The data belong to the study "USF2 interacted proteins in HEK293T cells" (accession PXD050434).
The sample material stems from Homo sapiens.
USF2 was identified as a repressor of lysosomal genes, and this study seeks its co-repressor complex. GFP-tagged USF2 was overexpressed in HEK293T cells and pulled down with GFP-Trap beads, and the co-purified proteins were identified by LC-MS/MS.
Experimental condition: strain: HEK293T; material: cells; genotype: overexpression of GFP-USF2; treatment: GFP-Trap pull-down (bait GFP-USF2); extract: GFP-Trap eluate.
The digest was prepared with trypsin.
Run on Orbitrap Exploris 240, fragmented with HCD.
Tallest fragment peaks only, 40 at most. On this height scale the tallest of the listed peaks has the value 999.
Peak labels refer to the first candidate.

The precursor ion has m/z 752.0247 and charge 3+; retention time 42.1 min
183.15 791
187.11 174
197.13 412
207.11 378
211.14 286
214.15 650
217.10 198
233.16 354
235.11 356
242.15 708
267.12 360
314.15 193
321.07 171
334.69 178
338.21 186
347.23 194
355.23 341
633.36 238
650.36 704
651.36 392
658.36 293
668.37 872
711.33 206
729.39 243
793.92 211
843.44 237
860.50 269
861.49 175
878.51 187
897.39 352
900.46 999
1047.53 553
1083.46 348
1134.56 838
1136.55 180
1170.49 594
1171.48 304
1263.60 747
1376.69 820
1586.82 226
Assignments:
m/z 633.36: y5
m/z 233.16: a2
Candidate sequences:
1. LFC[Carbamidomethyl]C[Carbamidomethyl]FPNSMVVEHPEFLK, 60%
Precursor neutral mass: 2253.052 Da